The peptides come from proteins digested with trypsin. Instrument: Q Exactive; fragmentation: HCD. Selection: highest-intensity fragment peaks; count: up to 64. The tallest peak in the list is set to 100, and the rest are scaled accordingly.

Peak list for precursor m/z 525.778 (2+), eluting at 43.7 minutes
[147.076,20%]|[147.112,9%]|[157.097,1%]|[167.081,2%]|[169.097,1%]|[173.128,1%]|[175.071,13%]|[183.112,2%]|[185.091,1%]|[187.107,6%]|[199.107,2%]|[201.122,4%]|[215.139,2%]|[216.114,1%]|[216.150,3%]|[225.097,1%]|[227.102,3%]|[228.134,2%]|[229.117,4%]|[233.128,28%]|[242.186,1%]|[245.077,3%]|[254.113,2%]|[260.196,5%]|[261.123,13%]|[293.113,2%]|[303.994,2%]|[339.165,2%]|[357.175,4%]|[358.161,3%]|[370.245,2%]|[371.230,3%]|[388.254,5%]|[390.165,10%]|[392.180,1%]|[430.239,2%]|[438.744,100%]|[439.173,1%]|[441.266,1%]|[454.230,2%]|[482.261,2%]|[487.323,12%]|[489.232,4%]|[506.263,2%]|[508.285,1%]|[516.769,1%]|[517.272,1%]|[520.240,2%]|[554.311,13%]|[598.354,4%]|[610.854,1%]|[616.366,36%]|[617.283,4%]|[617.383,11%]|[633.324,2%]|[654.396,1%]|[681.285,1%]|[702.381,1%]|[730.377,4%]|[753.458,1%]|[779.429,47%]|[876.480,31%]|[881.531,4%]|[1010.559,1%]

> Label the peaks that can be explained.
y1 +K: 147.112
y2 +L: 260.196
y3 +Q: 388.254
y4 +V: 487.323
y5 +E: 616.366
y6 +Y: 779.429
y7 +P: 876.480
y7++: 438.744
y8++ +S: 482.261
b2 +SS: 175.071
y2-H2O: 242.186
y3-H2O: 370.245
y3-NH3: 371.230
y5-H2O: 598.354
b3-H2O: 254.113
a2: 147.076
precursor-H2O++: 516.769
internal SP-CO: 157.097
internal SP-H2O: 167.081
internal SP: 185.091
internal EV-CO: 201.122
internal VQ: 228.134
internal EV: 229.117
internal PY-CO: 233.128
internal PY: 261.123
internal YE: 293.113
internal EVQ-H2O: 339.165
internal EVQ: 357.175
internal PYE: 390.165
internal YEV: 392.180
internal PYEV: 489.232
internal YEVQ: 520.240
internal PYEVQL: 730.377
precursor-H2O++ 13C: 517.272

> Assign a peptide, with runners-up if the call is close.
SSPYEVQLK (near certain, 99%)

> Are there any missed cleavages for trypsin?
No missed cleavages.